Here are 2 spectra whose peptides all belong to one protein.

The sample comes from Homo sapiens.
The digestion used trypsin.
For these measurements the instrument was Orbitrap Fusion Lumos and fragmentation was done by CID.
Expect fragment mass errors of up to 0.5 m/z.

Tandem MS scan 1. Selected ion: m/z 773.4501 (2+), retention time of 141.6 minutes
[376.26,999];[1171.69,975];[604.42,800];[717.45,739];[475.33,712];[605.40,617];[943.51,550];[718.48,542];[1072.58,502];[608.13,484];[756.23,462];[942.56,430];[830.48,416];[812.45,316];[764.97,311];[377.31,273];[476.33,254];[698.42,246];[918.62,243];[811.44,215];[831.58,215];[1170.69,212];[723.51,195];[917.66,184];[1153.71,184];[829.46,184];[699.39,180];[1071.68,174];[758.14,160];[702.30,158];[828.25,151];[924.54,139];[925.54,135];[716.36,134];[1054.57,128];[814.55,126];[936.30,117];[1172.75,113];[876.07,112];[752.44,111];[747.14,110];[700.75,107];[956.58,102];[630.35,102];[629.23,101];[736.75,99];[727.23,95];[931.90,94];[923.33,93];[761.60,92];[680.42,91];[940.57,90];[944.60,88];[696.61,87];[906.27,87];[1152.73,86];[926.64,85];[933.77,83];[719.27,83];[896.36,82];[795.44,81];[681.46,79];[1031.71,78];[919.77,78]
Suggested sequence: DLATDLSLIEVK[TMT6plex]
How sure: 0.99
Assigned peaks:
[376.26,999] [y1];[1171.69,975] [unassigned];[604.42,800] [y3];[717.45,739] [y4];[475.33,712] [y2];[605.40,617] [unassigned];[943.51,550] [unassigned];[718.48,542] [unassigned];[1072.58,502] [unassigned];[608.13,484] [unassigned];[756.23,462] [unassigned];[942.56,430] [b9];[830.48,416] [y5];[812.45,316] [unassigned];[764.97,311] [unassigned];[377.31,273] [y1 iso1];[476.33,254] [y2 iso1];[698.42,246] [b7-H2O];[918.62,243] [unassigned];[811.44,215] [b8-H2O];[831.58,215] [y5 iso1];[1170.69,212] [b11];[723.51,195] [unassigned];[917.66,184] [y6];[1153.71,184] [unassigned];[829.46,184] [b8];[699.39,180] [unassigned];[1071.68,174] [b10];[758.14,160] [unassigned];[702.30,158] [unassigned];[828.25,151] [unassigned];[924.54,139] [b9-H2O];[925.54,135] [unassigned];[716.36,134] [b7];[1054.57,128] [unassigned];[814.55,126] [unassigned];[936.30,117] [unassigned];[1172.75,113] [unassigned];[876.07,112] [unassigned];[752.44,111] [unassigned];[747.14,110] [unassigned];[700.75,107] [unassigned];[956.58,102] [unassigned];[630.35,102] [unassigned];[629.23,101] [b6];[736.75,99] [unassigned];[727.23,95] [unassigned];[931.90,94] [unassigned];[923.33,93] [unassigned];[761.60,92] [unassigned];[680.42,91] [unassigned];[940.57,90] [unassigned];[944.60,88] [unassigned];[696.61,87] [unassigned];[906.27,87] [unassigned];[1152.73,86] [unassigned];[926.64,85] [unassigned];[933.77,83] [unassigned];[719.27,83] [unassigned];[896.36,82] [unassigned];[795.44,81] [unassigned];[681.46,79] [unassigned];[1031.71,78] [unassigned];[919.77,78] [unassigned]

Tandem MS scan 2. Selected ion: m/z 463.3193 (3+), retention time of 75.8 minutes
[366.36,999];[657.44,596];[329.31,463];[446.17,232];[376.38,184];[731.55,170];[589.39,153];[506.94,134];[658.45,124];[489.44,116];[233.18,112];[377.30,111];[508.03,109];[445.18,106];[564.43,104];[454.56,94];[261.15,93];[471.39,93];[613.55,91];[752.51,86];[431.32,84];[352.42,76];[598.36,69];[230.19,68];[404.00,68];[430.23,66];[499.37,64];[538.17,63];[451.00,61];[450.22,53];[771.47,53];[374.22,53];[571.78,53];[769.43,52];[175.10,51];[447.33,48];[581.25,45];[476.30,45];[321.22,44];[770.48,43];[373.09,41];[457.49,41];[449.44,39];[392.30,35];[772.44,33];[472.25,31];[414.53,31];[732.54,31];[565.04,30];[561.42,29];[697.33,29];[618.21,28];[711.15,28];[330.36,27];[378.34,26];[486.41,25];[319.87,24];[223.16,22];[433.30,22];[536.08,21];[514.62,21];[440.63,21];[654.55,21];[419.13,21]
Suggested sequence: FILK[TMT6plex]PAIK[TMT6plex]
How sure: 0.99
Assigned peaks:
[366.36,999] [b4^2];[657.44,596] [y4];[329.31,463] [y4^2];[446.17,232] [unassigned];[376.38,184] [y1];[731.55,170] [b4];[589.39,153] [unassigned];[506.94,134] [b7^2];[658.45,124] [y4 iso1];[489.44,116] [y2];[233.18,112] [a2];[377.30,111] [unassigned];[508.03,109] [unassigned];[445.18,106] [unassigned];[564.43,104] [y6^2];[454.56,94] [unassigned];[261.15,93] [b2];[471.39,93] [y2-H2O];[613.55,91] [unassigned];[752.51,86] [unassigned];[431.32,84] [unassigned];[352.42,76] [unassigned];[598.36,69] [unassigned];[230.19,68] [unassigned];[404.00,68] [unassigned];[430.23,66] [unassigned];[499.37,64] [unassigned];[538.17,63] [unassigned];[451.00,61] [unassigned];[450.22,53] [unassigned];[771.47,53] [unassigned];[374.22,53] [b3];[571.78,53] [unassigned];[769.43,52] [unassigned];[175.10,51] [unassigned];[447.33,48] [unassigned];[581.25,45] [unassigned];[476.30,45] [unassigned];[321.22,44] [unassigned];[770.48,43] [unassigned];[373.09,41] [unassigned];[457.49,41] [unassigned];[449.44,39] [unassigned];[392.30,35] [unassigned];[772.44,33] [unassigned];[472.25,31] [y2-H2O iso1];[414.53,31] [unassigned];[732.54,31] [b4 iso1];[565.04,30] [unassigned];[561.42,29] [unassigned];[697.33,29] [unassigned];[618.21,28] [unassigned];[711.15,28] [unassigned];[330.36,27] [unassigned];[378.34,26] [unassigned];[486.41,25] [unassigned];[319.87,24] [unassigned];[223.16,22] [unassigned];[433.30,22] [unassigned];[536.08,21] [unassigned];[514.62,21] [unassigned];[440.63,21] [unassigned];[654.55,21] [unassigned];[419.13,21] [unassigned]

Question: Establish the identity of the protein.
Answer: Microtubule-associated protein 2 (MAP2, P11137).